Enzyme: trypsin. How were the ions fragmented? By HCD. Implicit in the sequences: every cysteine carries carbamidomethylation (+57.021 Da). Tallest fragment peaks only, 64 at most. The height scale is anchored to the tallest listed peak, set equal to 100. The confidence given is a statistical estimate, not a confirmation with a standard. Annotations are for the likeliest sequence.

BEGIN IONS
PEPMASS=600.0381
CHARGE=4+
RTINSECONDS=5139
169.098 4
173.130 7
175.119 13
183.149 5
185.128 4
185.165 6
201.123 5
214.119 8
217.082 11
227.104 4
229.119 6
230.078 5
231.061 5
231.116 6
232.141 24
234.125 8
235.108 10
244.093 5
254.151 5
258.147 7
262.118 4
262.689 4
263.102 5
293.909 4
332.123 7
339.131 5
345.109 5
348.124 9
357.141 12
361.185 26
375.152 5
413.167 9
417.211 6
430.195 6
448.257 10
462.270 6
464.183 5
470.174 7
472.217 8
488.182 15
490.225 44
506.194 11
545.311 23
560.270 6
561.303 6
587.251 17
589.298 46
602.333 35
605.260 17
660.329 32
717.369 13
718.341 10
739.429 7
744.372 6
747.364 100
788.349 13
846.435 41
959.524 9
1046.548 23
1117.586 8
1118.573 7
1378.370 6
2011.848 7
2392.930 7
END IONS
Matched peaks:
- y1+ +R, 175.119
- y2+ +G, 232.141
- y3+ +E, 361.185
- y4+ +E, 490.225
- y5+ +V, 589.298
- y6+ +A, 660.329
- y7+ +S, 747.364
- y8+ +V, 846.435
- y9+ +I, 959.524
- y10+ +S, 1046.548
- y11+ +A, 1117.586
- b4+, 375.152
- b5+ +M, 506.194
- b6+ +V, 605.260
- b7+ +L, 718.341
- y4-H2O+, 472.217
- b4-H2O+, 357.141
- b5-H2O+, 488.182
- b6-H2O+, 587.251
- internal SI-CO, 173.130
- internal LA, 185.128
- internal SI, 201.123
- internal SE, 217.082
- internal VE, 229.119
- internal DN, 230.078
- internal DD, 231.061
- internal MV, 231.116
- internal NF-CO, 234.125
- internal VSA, 258.147
- internal NF, 262.118
- internal SEM, 348.124
Possible peptides:
1. SASEMVLADDNFASIVSAVEEGR [0.99]
PTMs: none
Elemental formula: C100H161N27O39S
Calculated monoisotopic mass: 2396.1166 Da
Bonds covered: 15 of 22
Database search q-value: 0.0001
Neutral mass: 2396.123 Da
Residues the ladder does not order: S1-E4, A8-F12